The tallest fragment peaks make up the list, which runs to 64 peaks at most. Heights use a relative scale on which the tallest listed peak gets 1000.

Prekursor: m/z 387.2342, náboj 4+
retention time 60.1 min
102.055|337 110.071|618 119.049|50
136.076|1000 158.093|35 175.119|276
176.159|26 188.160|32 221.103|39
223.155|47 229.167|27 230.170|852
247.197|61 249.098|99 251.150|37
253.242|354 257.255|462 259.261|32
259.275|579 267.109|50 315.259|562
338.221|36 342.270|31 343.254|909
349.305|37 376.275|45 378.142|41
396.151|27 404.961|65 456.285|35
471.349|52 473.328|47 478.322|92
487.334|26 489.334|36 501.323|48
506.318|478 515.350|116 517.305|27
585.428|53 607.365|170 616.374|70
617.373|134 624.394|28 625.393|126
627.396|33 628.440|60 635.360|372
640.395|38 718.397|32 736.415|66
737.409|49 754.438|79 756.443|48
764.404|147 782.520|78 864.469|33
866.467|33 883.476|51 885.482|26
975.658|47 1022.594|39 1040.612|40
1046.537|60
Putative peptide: [TMT6plex]-IYEEHLK[TMT6plex]R
Match confidence: almost certain
Modified residues: a TMT 6/10/11-plex tag on the N-terminus and a TMT 6/10/11-plex tag on K7
Chemical formula: C65[13C]8H118N16[15N]2O18
Error: -0.2 ppm
Matched intensity: 68%
Bonds covered: 5 of 7
Source protein: Enhancer of rudimentary homolog (MGAL_10B045026, A0A8B6H636)
Neutral mass: 1544.908 Da
Order taken from the database: H5-K7
What each peak is: 136.08 [imm(Y)], 343.25 [b1], 230.17 [tag ion], 110.07 [imm(H)], 315.26 [a1], 506.32 [b2], 635.36 [b3], 102.06 [imm(E)], 175.12 [y1], 607.37 [a3], 764.40 [b4], 515.35 [y2-NH3], 249.10 [internal EH-H2O], 478.32 [a2], 782.52 [y4], 628.44 [y3-NH3], 471.35 [internal LK[TMT6plex]], 267.11 [internal EH], 223.16 [internal HL-CO], 378.14 [internal EEH-H2O], 1040.61 [y6], 1022.59 [y6-H2O], 251.15 [internal HL], 456.29 [y5^2+], 158.09 [y1-NH3], 396.15 [internal EEH]

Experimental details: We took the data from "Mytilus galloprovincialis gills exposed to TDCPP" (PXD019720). The sample material stems from Mytilus galloprovincialis. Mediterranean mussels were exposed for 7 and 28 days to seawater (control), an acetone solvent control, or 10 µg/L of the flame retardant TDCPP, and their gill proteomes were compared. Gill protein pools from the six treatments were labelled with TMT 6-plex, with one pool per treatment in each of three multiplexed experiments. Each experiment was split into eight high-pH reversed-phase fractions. Cleaved with trypsin. Mass spectrometer: LTQ Orbitrap Elite.